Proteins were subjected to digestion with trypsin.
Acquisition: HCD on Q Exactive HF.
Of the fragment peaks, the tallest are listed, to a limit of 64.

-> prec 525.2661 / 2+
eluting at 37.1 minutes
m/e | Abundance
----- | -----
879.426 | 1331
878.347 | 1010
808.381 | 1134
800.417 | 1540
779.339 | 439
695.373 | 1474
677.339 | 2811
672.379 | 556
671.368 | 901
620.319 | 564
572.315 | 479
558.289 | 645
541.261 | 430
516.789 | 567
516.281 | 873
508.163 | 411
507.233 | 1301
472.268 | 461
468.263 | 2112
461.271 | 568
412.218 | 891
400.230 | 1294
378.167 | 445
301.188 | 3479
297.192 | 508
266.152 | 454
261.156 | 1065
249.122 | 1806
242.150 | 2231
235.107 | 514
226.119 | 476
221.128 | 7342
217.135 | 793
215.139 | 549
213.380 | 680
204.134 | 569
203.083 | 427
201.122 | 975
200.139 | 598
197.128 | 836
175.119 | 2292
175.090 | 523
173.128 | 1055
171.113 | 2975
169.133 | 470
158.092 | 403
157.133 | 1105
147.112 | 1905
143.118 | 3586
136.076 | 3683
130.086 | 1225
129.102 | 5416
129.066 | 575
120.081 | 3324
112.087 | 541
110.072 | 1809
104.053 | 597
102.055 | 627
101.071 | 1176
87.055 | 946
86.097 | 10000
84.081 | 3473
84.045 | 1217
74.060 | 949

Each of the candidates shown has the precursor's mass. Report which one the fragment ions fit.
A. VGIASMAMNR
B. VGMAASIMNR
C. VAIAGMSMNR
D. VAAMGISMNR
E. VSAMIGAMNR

D (VAAMGISMNR).

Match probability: 99%
Marked peaks:
y1: 175.12
y4: 507.23
y5: 620.32
y6: 677.34
y7: 808.38
b2: 171.11
b3: 242.15
y1-NH3: 158.09
a2: 143.12
Imm-L/I: 86.10
Imm-N: 87.06
Imm-M: 104.05
Imm-R-NH3: 112.09